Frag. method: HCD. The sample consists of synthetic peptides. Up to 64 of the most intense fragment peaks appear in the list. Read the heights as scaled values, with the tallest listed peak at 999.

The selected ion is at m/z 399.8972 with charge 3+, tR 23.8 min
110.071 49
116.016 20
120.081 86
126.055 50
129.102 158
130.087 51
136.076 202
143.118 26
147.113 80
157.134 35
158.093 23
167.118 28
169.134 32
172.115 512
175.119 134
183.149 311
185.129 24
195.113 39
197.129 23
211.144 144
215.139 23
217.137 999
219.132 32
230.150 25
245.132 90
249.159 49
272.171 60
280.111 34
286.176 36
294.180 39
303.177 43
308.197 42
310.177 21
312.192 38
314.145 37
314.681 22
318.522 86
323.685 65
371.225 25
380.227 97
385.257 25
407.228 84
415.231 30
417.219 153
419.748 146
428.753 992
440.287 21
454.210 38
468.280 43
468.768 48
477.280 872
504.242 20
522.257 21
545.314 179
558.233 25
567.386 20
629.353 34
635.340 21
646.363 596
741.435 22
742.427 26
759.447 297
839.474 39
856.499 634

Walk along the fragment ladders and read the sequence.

The precursor is at m/z 399.8972, its charge is 3+, and its neutral mass is 1196.670 Da.

We read the y series from the C-terminus, starting from water plus a proton (19.018):
y1 175.119: +156.101 = R
y2 303.177: +128.058 = Q
y3 417.219: +114.042 = N
y4 545.314: +128.095 = K
y5 646.363: +101.049 = T
y6 759.447: +113.084 = L/I
y7 856.499: +97.052 = P
Intact peptide (MH+) less the final y ion: 341.18 = an unassigned stretch

Result: <341.18>PLTKNQR, incomplete where a mass is shown. Leu and Ile weigh the same, so both are written L.

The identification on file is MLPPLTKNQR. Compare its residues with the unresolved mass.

341.18 Da is MLP, whose residues add up to 341.177.
Its calculated mass is 1196.670 Da, and the precursor gives 1196.670.

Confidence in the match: very strong
Fragment assignments:
a2	217.137
y7++	428.753
y8++	477.280
y7	856.499
y5	646.363
LP-CO internal	183.149
y6	759.447
y4	545.314
y3	417.219
y7-H2O++	419.748
LP internal	211.144
y1	175.119
y6++	380.227
b2	245.132
y8+++	318.522
y5++	323.685
y8-NH3++	468.768
y2	303.177
LPP internal	308.197
y7-NH3	839.474
PP internal	195.113
PLT-H2O internal	294.180
PLT internal	312.192
PP-CO internal	167.118
y6-NH3	742.427
y6-H2O++	371.225
TK internal	230.150
LT internal	215.139
LT-H2O internal	197.129
y1-NH3	158.093
y6-H2O	741.435
y5-H2O++	314.681
PLTK internal	440.287